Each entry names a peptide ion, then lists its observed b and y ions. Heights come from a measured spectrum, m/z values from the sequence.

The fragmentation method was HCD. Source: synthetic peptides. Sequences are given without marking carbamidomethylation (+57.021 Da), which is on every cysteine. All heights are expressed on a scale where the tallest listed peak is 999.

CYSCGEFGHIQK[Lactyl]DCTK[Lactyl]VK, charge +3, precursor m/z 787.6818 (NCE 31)
    147.113:999 y1
    246.181:470 y2
    274.176:103 y4++
    411.705:29 y6++
    547.345:175 y4
    628.185:24 b5
    707.376:204 y5
    729.375:340 y11++
    827.835:164 b13++
    895.941:174 y14++
    1019.472:198 y16++
    1457.742:29 y11

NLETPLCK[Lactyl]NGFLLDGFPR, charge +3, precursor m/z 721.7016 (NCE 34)
    175.119:205 y1
    228.134:463 b2
    272.172:279 y2
    357.177:227 b3
    419.240:37 y3
    458.225:179 b4
    476.262:999 y4
    591.289:581 y5
    668.356:46 y11++
    668.361:46 b6
    704.373:743 y6
    817.457:585 y7
    964.525:204 y8
    1021.547:336 y9
    1135.589:296 y10
    1335.706:97 y11

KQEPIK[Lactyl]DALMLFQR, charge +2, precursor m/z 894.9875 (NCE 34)
    175.119:504 y1
    257.161:169 b2
    386.203:407 b3
    450.246:132 y3
    694.370:101 y5
    702.389:82 y11++
    807.455:114 y6
    993.519:335 y8
    1193.635:379 y9
    1306.719:261 y10
    1403.771:999 y11
    1532.814:360 y12
    1660.873:81 y13

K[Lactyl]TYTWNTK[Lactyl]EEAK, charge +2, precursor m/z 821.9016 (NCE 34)
    147.113:357 y1
    218.150:306 y2
    302.171:972 b2
    347.193:188 y3
    465.234:410 b3
    476.235:416 y4
    676.351:390 y5
    777.399:398 y6
    891.442:830 y7
    1077.521:920 y8
    1178.569:840 y9
    1341.632:999 y10
    1442.680:370 y11

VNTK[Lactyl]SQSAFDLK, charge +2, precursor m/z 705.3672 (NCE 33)
    147.113:237 y1
    214.119:339 b2
    260.197:341 y2
    315.166:122 b3
    375.224:188 y3
    522.292:169 y4
    593.329:134 y5
    598.812:45 y10++
    680.361:300 y6
    730.373:18 b6
    808.420:178 y7
    895.452:999 y8
    1095.568:281 y9
    1196.616:263 y10
    1310.659:37 y11

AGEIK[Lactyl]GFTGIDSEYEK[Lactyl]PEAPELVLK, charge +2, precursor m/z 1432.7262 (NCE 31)
    129.066:171 b2
    258.108:706 b3
    571.309:999 b5
    628.330:177 b6
    769.482:917 y7
    876.446:287 b8
    933.468:430 b9
    995.577:730 y9
    1048.489:293 b18++
    1195.693:695 y10
    1324.736:90 y11
    1487.799:110 y12
    1818.901:113 y15

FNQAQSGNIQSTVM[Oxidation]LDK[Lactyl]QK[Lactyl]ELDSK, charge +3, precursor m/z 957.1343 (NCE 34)
    147.113:562 y1
    234.145:999 y2
    262.119:546 b2
    349.172:826 y3
    390.177:440 b3
    461.214:601 b4
    462.256:656 y4
    589.273:274 b5
    591.298:658 y5
    791.415:857 y6
    847.369:207 b8
    919.473:372 y7
    960.453:394 b9
    1088.512:189 b10
    1119.589:548 y8
    1234.616:845 y9
    1347.700:617 y10
    1494.736:437 y11